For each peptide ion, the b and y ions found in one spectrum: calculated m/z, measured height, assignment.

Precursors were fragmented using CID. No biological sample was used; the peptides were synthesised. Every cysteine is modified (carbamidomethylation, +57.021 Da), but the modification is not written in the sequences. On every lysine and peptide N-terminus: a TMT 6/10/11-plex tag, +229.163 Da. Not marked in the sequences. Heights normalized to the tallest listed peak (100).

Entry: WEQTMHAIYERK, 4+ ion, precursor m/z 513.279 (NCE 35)
266.6920;9% y2++
313.1938;2% y5+++
331.2133;1% y3++
376.2757;11% y1
382.5591;50% y7+++
412.7450;7% y4++
416.2495;6% b1
426.2393;10% y8+++
459.9218;7% y9+++
469.2870;33% y5++
502.6081;14% y10+++
504.8056;90% y6++
521.7525;12% b6++
532.3768;2% y2
545.2921;22% b2
557.2711;11% b7++
558.9468;8% b11+++
573.3351;100% y7++
613.8131;6% b8++
638.8553;45% y8++
661.4194;2% y3
673.3507;19% b3
689.3792;33% y9++
695.3448;4% b9++
753.4084;2% y10++
759.8661;3% b10++
774.3984;26% b4
817.9297;3% y11++
824.4828;1% y4
905.4388;18% b5

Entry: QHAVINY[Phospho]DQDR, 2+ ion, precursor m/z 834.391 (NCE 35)
290.1459;3% y2
358.2288;69% b1
418.2045;100% y3
446.7637;4% b6++
495.2877;57% b2
502.1977;1% y7++
533.2314;8% y4
551.7319;1% y8++
566.3248;76% b3
568.2786;10% b7++
587.2504;4% y9++
625.7921;7% b8++
655.7799;4% y10++
665.3932;84% b4
689.8214;6% b9++
747.3348;27% b10++
776.2610;54% y5
778.4773;61% b5
890.3040;37% y6
892.5202;28% b6
1003.3881;51% y7
1102.4564;28% y8
1135.5499;5% b7
1173.4937;31% y9
1250.5768;34% b8
1310.5525;22% y10
1378.6354;4% b9
1493.6624;12% b10

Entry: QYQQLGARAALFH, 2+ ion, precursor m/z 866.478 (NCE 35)
303.1452;6% y2
358.2288;4% b1
416.2292;3% y3
487.2664;3% y4
521.2921;6% b2
542.3065;2% y10++
558.3035;5% y5
587.8301;12% b8++
606.3358;2% y11++
623.3487;6% b9++
649.3507;16% b3
658.8672;36% b10++
687.8675;2% y12++
714.4045;9% y6
715.4093;75% b11++
777.4092;25% b4
785.4417;6% y7
788.9435;100% b12++
842.4631;20% y8
890.4933;18% b5
947.5148;8% b6
955.5472;13% y9
1018.5519;10% b7
1083.6058;9% y10
1174.6531;9% b8
1211.6643;7% y11
1245.6902;2% b9
1316.7273;6% b10
1374.7277;4% y12
1429.8113;13% b11
1576.8798;29% b12

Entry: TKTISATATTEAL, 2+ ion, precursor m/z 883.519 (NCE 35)
530.8420;4% b6++
534.2770;2% y5
581.3658;13% b7++
605.3141;4% y6
616.8843;16% b8++
667.4082;24% b9++
688.4758;2% b2
706.3618;1% y7
717.9321;11% b10++
718.4139;6% y12++
777.3989;11% y8
782.4534;98% b11++
789.5234;3% b3
817.9719;100% b12++
864.4309;2% y9
902.6075;4% b4
989.6395;7% b5
1060.6766;4% b6
1161.7244;7% b7
1232.7615;6% b8
1333.8091;5% b9

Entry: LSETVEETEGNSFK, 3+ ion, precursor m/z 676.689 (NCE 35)
343.2543;11% b1
362.7132;2% y4++
376.2757;96% y1
430.2863;11% b2
455.7452;6% y6++
506.2691;9% y7++
523.3442;100% y2
559.3289;8% b3
570.7903;8% y8++
610.3762;47% y3
635.3116;9% y9++
660.3766;25% b4
684.8459;2% y10++
724.4191;26% y4
735.3697;13% y11++
759.4450;38% b5
781.4406;49% y5
799.8910;4% y12++
843.4070;6% y13++
888.4876;23% b6
910.4832;6% y6
1017.5302;26% b7
1118.5779;9% b8
1247.6205;8% b9
1304.6420;4% b10